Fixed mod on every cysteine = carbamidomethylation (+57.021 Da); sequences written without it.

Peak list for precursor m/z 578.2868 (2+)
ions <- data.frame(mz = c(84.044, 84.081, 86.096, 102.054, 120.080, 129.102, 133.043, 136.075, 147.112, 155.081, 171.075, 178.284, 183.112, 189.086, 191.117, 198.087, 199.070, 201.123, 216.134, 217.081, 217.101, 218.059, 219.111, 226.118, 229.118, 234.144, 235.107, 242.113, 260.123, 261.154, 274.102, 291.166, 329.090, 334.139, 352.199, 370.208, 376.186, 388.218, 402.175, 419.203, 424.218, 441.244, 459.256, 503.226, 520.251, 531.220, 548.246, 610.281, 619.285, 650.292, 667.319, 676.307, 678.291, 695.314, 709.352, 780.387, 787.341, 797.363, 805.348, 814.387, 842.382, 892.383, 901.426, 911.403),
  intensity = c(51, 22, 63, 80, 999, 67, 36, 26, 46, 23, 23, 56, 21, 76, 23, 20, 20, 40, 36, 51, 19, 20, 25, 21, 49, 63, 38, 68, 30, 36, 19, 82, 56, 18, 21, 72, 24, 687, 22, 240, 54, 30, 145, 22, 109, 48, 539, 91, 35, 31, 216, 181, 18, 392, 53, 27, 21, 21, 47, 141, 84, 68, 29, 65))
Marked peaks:
  147.112 y1
  261.154 y2
  424.218 y3
  610.281 y5
  709.352 y6
  780.387 y7
  229.118 b2
  376.186 b3
  129.102 y1-H2O
  201.123 a2
  334.139 int DFA
  84.044 E-H2O immonium
  84.081 K-NH3 immonium
  86.096 L/I immonium
  102.054 E immonium
  120.080 F immonium
  136.075 Y immonium
Putative peptide: LDFAVGEYNK (confidence 85%)
Modifications: none | Elemental formula: C53H78N12O17 | Precursor error: -1.5 ppm | Backbone bonds with an ion: 7 of 9 | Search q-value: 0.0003 | Protein match: Cystatin-C (CST3, P01034) | Position in protein: 53-62 | Species: Homo sapiens | Neutral mass: 1154.559 Da | Cleavage: one end was not made by the enzyme | Residues the ladder does not order: L1-D2, G6-E7

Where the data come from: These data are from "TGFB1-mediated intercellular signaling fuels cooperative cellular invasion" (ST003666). Taxon: Homo sapiens. Protein digestion was performed with trypsin. Instrument: Thermo Orbitrap Fusion Lumos Tribrid (fragmentation by HCD).